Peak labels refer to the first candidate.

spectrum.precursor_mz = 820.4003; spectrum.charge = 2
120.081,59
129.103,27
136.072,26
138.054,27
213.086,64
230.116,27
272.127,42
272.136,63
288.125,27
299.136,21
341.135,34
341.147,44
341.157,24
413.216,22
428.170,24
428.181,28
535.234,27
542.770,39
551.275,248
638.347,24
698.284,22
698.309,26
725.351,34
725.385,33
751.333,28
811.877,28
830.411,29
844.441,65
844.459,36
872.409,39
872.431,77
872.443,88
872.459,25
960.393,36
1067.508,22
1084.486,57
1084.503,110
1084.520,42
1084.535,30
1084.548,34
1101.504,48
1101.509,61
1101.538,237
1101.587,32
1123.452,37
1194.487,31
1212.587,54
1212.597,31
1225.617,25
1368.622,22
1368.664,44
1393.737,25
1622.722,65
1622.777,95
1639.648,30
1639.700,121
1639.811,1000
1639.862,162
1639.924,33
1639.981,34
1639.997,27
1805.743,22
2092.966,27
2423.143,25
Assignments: 751.333: y7 | 1368.664: y12 | 272.136: b2 +RD | 1101.538: b9 | 551.275: b9++ | 638.347: b5-NH3 | 872.443: b7-NH3 | 1084.520: b9-NH3 | 542.770: b9-NH3++ | 1212.587: b10-NH3 | 811.877: parent-NH3++ | 341.147: int(PDQ) | 120.081: immonium F
Proposed sequence: RDLNRSFPDQFSTG (60%) / something unlisted (40%)

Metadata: This one is from Homo sapiens. Sample conditions: run type: fraction series; strain: IHW09084; material: HLA-homozygous B lymphoblastoid cells; medium: RPMI with 15% fetal bovine serum and sodium pyruvate; extract: HLA-DQ-bound peptides (SPVL3 antibody affinity eluate); fraction: RP-HPLC fraction 19. There was no protease digestion in this experiment. Instrument: TripleTOF 5600.